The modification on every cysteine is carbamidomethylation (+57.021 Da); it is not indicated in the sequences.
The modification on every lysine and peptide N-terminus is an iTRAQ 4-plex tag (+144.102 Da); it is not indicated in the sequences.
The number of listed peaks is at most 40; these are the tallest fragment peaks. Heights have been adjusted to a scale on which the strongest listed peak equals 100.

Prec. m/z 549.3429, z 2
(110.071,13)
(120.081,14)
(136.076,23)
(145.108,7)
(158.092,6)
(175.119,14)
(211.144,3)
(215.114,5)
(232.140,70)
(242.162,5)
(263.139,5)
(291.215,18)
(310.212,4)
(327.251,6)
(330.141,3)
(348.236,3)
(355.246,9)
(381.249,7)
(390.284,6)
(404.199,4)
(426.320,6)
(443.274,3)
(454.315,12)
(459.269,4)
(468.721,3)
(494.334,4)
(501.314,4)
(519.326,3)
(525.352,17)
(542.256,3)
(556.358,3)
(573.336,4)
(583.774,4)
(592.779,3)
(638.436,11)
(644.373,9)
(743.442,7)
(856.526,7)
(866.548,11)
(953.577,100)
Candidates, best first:
1. PLVALLDGR | near certain, 99%
Calculated monoisotopic mass: 1096.6726 Da; Precursor mass error: -1.3 ppm; Share of listed intensity explained: 47%; Neutral mass: 1096.671 Da
Peaks accounted for: 175.12 y1, 232.14 y2, 573.34 y5, 644.37 y6, 743.44 y7, 856.53 y8, 242.16 b1, 355.25 b2, 454.32 b3, 525.35 b4, 638.44 b5, 866.55 b7, 158.09 y1-NH3, 215.11 y2-NH3, 330.14 y3-NH3, 327.25 a2, 426.32 a3, 145.11 whole tag

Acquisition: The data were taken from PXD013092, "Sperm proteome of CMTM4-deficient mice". Organism(s): Mus musculus. Sample details: material: sperm; itraq mix: Cmtm4 knockout and wild type. The digest was prepared with trypsin. Data acquired on Q Exactive.